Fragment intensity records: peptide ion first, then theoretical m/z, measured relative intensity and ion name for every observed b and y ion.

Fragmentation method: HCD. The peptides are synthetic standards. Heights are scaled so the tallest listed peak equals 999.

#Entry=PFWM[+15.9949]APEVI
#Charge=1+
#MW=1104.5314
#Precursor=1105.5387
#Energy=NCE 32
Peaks
578.243[999] b4; 431.208[877] b3; 649.280[608] b5; 245.128[567] b2; 457.266[356] y4
$$$$

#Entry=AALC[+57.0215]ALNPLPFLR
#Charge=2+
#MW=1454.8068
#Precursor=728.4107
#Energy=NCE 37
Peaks
742.461[999] y6; 856.504[557] y7; 969.588[386] y8; 532.324[380] y4; 1040.625[333] y9; 1200.656[232] y10; 175.119[140] y1; 256.166[120] b3;
416.196[99] b4; 487.233[87] b5; 143.081[75] b2; 645.408[46] y5; 288.203[30] y2; 1313.740[25] y11; 600.317[21] b6; 435.271[14] y3;
371.734[6] y6 2+; 714.360[3] b7
$$$$

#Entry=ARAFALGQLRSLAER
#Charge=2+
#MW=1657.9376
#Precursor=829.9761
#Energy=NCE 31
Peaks
742.920[999] b14 2+; 175.119[983] y1; 1484.833[229] b14; 815.452[119] b8; 575.315[100] y5; 228.146[99] b2; 687.394[90] b7; 678.399[69] b13 2+;
716.407[65] y13 2+; 1431.807[48] y13; 299.183[47] b3; 1355.791[47] b13; 630.372[41] b6; 542.822[37] b10 2+; 488.283[30] y4
$$$$

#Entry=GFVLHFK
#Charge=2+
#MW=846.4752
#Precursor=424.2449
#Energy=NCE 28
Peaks
643.393[999] y5; 544.324[781] y4; 205.097[428] b2; 431.240[408] y3; 294.181[349] y2; 322.200[322] y5 2+; 304.166[204] b3; 395.734[185] y6 2+;
147.113[169] y1
$$$$

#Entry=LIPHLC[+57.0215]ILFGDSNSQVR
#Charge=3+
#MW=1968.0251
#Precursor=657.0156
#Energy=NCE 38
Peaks
862.401[999] y8; 690.353[820] y6; 734.402[764] b6; 1009.470[652] y9; 847.486[363] b7; 175.119[353] y1; 805.380[325] y7; 489.278[296] y4;
603.321[244] y5; 227.175[180] b2; 274.187[145] y2; 461.287[129] b4; 574.371[109] b5; 1122.554[105] y10; 402.246[104] y3; 960.570[77] b8;
1395.669[42] y12; 367.705[31] b6 2+; 302.164[26] y5 2+; 1235.638[26] y11; 1508.753[18] y13; 784.401[7] b14 2+
$$$$

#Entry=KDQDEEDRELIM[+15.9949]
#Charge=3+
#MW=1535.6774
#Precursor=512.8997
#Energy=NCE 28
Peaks
686.323[999] b11 2+; 629.781[965] b10 2+; 166.053[915] y1; 573.239[164] b9 2+; 279.137[101] y2; 487.215[46] b4; 1258.555[31] b10; 244.129[31] b2;
792.392[27] y6; 508.718[17] b8 2+; 860.327[13] b7; 745.300[12] b6
$$$$

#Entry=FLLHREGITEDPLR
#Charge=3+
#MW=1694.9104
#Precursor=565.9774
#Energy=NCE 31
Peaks
718.386[999] y12 2+; 385.256[634] y3; 661.844[509] y11 2+; 261.160[235] b2; 656.338[151] b11 2+; 774.928[150] y13 2+; 730.373[138] y6; 593.315[128] y10 2+;
500.283[91] y4; 175.119[81] y1; 629.325[73] y5; 427.238[65] b7 2+; 483.780[51] b8 2+; 966.552[32] b8; 853.468[27] b7; 598.825[25] b10 2+;
900.479[22] y8; 511.303[19] b4; 1029.521[19] y9; 534.303[17] b9 2+; 365.690[15] y6 2+; 704.865[14] b12 2+; 193.132[12] y3 2+; 843.457[11] y7;
334.206[9] b5 2+; 667.404[8] b5; 398.727[8] b6 2+; 374.244[6] b3; 288.203[5] y2
$$$$

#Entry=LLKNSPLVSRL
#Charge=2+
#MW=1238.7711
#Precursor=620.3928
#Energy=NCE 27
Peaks
507.309[999] y9 2+; 885.515[737] y8; 684.440[373] y6; 771.472[326] y7; 563.851[280] y10 2+; 1013.610[252] y9; 469.313[140] b4; 556.345[115] b5;
375.235[80] y3; 227.175[77] b2; 554.846[46] b10 2+; 355.270[46] b3; 474.303[35] y4; 865.551[32] b8; 132.102[17] y1; 1126.694[12] y10;
587.388[11] y5; 288.203[10] y2; 766.482[9] b7
$$$$

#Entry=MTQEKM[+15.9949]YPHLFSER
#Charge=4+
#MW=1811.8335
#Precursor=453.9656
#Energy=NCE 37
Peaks
538.262[999] y4; 651.346[834] y5; 885.458[554] y7; 175.119[418] y1; 391.194[338] y3; 443.233[316] y7 2+; 788.405[286] y6; 394.706[243] y6 2+;
1048.521[141] y8; 598.282[81] y9 2+; 524.764[61] y8 2+; 662.329[54] y10 2+; 304.162[49] y2; 233.095[34] b2; 726.851[25] y11 2+; 561.272[24] y13 3+;
618.292[17] b5
$$$$